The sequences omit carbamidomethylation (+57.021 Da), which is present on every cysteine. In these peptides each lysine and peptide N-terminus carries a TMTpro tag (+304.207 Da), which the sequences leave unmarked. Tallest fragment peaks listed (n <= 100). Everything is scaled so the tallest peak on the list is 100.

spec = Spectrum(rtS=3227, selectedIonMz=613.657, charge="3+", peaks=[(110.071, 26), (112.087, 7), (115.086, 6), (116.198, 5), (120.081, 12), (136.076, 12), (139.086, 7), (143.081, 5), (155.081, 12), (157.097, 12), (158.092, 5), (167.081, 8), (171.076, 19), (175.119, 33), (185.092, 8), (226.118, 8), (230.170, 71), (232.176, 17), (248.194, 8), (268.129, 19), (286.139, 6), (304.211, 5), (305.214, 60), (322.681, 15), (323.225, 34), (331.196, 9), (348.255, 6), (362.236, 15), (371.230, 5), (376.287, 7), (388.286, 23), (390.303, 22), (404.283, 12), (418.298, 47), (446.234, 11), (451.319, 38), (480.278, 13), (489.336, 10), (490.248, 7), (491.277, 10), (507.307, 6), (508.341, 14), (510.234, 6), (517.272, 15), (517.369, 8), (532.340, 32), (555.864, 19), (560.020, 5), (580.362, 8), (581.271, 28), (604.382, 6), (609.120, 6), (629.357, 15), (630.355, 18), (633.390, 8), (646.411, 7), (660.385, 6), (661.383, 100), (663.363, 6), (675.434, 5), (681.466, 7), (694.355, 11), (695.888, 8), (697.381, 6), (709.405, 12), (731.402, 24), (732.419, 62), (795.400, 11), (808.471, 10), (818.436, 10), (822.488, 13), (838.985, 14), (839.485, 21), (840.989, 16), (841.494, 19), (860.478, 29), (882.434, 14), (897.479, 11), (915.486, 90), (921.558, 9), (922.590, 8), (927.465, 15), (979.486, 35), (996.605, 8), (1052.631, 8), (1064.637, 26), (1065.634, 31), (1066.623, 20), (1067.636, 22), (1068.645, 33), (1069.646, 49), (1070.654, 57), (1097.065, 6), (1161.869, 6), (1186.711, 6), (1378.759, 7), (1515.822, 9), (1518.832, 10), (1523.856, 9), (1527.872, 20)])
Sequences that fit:
  LNEAQPSTIATSM[+15.9949]R: 99%
PTMs: oxidation on M13
Theoretical neutral mass: 1837.9529 Da
Share of listed intensity explained: 41%
Backbone bonds with an ion: 11 of 13
Residues whose order the peaks leave open: T11-M13
Peak assignments:
112.09 R-NH3 immonium
158.09 y1-NH3
175.12 y1
268.13 internal PST-H2O
286.14 internal PST
305.21 tag ion
390.30 a1
418.30 b1
446.23 y4-CH4SO
490.25 y9++
510.23 y4
517.27 y5-CH4SO
532.34 b2
581.27 y5
630.36 y6-CH4SO
633.39 a3
661.38 b3
694.36 y6
731.40 y7-CH4SO
732.42 b4
795.40 y7
818.44 y8-CH4SO
860.48 b5
882.43 y8
915.49 y9-CH4SO
979.49 y9

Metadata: Taxon: Homo sapiens. Protease used: trypsin. The instrument was Orbitrap Exploris 480, and the fragmentation method was HCD.